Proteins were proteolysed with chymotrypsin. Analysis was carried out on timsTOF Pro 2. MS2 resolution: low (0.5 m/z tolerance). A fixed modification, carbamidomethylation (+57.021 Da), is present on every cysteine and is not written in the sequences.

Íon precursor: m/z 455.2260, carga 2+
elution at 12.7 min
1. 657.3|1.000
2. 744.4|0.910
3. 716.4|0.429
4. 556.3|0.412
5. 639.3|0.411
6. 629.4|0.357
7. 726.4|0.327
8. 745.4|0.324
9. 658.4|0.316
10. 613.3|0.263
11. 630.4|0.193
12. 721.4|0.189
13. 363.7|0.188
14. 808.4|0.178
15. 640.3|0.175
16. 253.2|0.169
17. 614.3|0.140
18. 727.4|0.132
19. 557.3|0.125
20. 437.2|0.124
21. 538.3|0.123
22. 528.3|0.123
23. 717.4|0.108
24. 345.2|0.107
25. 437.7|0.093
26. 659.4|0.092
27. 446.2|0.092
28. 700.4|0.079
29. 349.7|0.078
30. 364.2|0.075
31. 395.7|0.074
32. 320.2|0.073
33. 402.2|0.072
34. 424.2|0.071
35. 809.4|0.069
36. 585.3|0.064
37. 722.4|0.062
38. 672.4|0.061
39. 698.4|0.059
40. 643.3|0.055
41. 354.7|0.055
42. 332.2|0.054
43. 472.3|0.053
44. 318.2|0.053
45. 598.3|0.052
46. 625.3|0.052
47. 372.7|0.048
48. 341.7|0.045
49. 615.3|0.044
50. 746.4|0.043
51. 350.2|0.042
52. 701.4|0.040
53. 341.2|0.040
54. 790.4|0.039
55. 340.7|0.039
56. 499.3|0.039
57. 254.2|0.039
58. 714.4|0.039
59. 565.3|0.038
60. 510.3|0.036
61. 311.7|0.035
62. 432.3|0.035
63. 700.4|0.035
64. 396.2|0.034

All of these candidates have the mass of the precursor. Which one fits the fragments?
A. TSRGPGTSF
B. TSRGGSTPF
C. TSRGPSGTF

Candidate A: TSRGPGTSF. Matched b and y ions: 11 for A, 8 for B and 9 for C.

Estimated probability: 99%
Fragment annotation: 253.2 y2 | 565.3 y6 | 721.4 y7 | 808.4 y8 | 345.2 b3 | 402.2 b4 | 499.3 b5 | 556.3 b6 | 657.3 b7 | 744.4 b8 | 790.4 y8-18 | 538.3 b6-18 | 639.3 b7-18 | 726.4 b8-18 | 528.3 a6 | 446.2 precursor-18^2+ | 557.3 b6 iso1 | 658.4 b7 iso1 | 722.4 y7 iso1 | 745.4 b8 iso1 | 809.4 y8 iso1